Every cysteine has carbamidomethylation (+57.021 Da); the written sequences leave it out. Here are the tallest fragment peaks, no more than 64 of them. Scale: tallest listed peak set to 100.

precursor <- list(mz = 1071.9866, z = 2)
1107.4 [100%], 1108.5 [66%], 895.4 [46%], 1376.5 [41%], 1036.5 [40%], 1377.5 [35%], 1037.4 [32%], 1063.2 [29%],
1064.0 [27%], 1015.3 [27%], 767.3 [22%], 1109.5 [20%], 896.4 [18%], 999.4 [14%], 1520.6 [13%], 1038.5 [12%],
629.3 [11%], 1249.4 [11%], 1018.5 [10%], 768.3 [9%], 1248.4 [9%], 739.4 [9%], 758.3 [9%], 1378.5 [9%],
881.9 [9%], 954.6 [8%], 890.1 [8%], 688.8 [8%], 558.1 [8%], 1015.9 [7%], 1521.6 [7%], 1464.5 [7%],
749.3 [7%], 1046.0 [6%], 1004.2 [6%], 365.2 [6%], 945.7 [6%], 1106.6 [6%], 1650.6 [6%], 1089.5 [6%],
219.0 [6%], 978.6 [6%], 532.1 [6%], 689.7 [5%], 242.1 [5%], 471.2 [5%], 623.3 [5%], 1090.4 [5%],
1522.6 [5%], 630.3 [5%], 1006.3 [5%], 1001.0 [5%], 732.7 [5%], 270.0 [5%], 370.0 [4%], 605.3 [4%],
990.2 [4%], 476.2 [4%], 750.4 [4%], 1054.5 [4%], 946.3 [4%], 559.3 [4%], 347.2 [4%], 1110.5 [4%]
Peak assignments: y2 +GR[Label:13C(6)15N(4)] = 242.1, y3 +Q = 370.0, y4 +T = 471.2, y6 +AS = 629.3, y7 +E = 758.3, y8 +H = 895.4, y10 +PD = 1107.4, y13 +PGD = 1376.5, y13 2+ = 688.8, y15 +GS = 1520.6, y18 2+ +EEE = 954.6, b3 +K[Label:13C(6)15N(2)]VE = 365.2, b5 +EE = 623.3, b7 +GS = 767.3, b10 +PGD = 1036.5, b12 +PD = 1248.4, y10-H2O = 1089.5, b2-NH3 = 219.0, b3-H2O = 347.2, b4-H2O = 476.2, b5-H2O = 605.3, b7-H2O = 749.3, b10-H2O = 1018.5, a7 = 739.4, precursor-H2O 2+ = 1063.2, y6 isotope = 630.3, b7 isotope = 768.3, y8 isotope = 896.4, b10 isotope = 1037.4, y10 isotope = 1108.5, y13 isotope = 1377.5, y15 isotope = 1521.6
Proposed sequence: K[Label:13C(6)15N(2)]VEEEGSPGDPDHEASTQGR[Label:13C(6)15N(4)] - 0.99
Calculated monoisotopic mass: 2141.9580 Da; Precursor mass error: +0.3 ppm; Intensity explained: 69%; Backbone bonds with an ion: 11 of 19; Species: Homo sapiens; Residues the ladder does not order: K1-V2, G6-S7, P8-D10, P11-D12, A15-S16, G19-R20

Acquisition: Sample species: Homo sapiens. Mass spectrometer used: Orbitrap Fusion. Fragments were measured at unit resolution, so match them within 0.5 m/z.